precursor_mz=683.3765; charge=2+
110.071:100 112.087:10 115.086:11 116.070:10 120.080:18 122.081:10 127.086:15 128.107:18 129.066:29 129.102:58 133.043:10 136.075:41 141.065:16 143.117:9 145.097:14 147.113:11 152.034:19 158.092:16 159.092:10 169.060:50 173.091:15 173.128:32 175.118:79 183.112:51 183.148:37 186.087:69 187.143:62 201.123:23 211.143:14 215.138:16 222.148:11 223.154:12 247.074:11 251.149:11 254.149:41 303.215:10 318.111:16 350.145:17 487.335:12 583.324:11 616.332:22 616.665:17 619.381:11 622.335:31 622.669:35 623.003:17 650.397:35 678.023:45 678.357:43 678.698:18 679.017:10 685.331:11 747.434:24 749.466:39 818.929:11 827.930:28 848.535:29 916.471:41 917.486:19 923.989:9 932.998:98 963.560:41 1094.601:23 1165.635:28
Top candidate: VTAMDVVYALKR
How sure: 99%
Formula: C61H104N16O17S
Error: -7.4 ppm
Share of listed intensity explained: 31%
Source protein: Histone H4 (H4C1, P62805)
Residues: 82-93
Species: Homo sapiens
Specificity: one end was not made by the enzyme
Identified fragments: 112.09: Imm-R-NH3, 136.08: Imm-Y, 158.09: y1-NH3, 173.13: a2, 175.12: y1, 183.11: b2-H2O, 201.12: b2, 254.15: b3-H2O, 303.22: y2, 318.11: int AMD, 487.34: y4, 583.32: y10 2+, 650.40: y5, 749.47: y6, 848.54: y7, 963.56: y8, 1094.60: y9, 1165.64: y10

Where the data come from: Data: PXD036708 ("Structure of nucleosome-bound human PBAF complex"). The sample was obtained from Homo sapiens. The sample: strain: Expi293F; material: purified recombinant PBAF complex bound to acetylated nucleosome; treatment: DSS cross-linking with ADP-BeF3. Proteolytic enzyme: trypsin. Fragment spectra were generated by HCD and measured on Q Exactive.